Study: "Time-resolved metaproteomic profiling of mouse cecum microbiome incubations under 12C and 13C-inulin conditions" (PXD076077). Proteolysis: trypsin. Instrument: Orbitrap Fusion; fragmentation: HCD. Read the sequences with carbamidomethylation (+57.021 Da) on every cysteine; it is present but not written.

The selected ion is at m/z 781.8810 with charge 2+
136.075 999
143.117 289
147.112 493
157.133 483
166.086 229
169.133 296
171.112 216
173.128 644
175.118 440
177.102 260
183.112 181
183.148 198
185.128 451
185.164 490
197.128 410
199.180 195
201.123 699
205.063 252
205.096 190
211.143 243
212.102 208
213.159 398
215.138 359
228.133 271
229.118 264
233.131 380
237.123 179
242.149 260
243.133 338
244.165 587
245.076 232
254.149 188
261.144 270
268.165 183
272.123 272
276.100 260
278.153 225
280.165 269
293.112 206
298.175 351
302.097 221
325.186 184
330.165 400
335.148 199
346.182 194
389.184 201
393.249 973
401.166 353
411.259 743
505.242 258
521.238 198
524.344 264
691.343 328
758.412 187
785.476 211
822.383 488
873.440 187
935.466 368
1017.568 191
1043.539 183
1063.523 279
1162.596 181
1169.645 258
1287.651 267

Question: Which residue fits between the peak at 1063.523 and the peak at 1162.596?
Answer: Subtraction gives 99.073, which matches the residue mass of valine (V) (99.068).

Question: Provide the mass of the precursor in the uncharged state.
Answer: 1561.747 Da, found by subtracting 1.00728 from the m/z and multiplying the difference by 2.

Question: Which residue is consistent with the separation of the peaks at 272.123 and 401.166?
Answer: Gap 129.043: glutamate (E), residue mass 129.043.

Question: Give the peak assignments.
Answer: 147.112 y1 +K, 278.153 y2 +M, 521.238 y5 +GAD, 691.343 y7 +GL, 822.383 y8 +M, 935.466 y9 +I, 1063.523 y10 +Q, 1162.596 y11 +V, 272.123 b3 +VGD, 401.166 b4 +E

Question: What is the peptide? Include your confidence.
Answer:
1. VGDEVQIMGLGADMK | 99%
Probably mixed in: M(+15.99)LQEAVDALIDNGR (2+, m/z 780.89): 175.118 y1, 346.182 y3, 389.184 b3, 758.412 y7, 873.440 y8, 1043.539 y10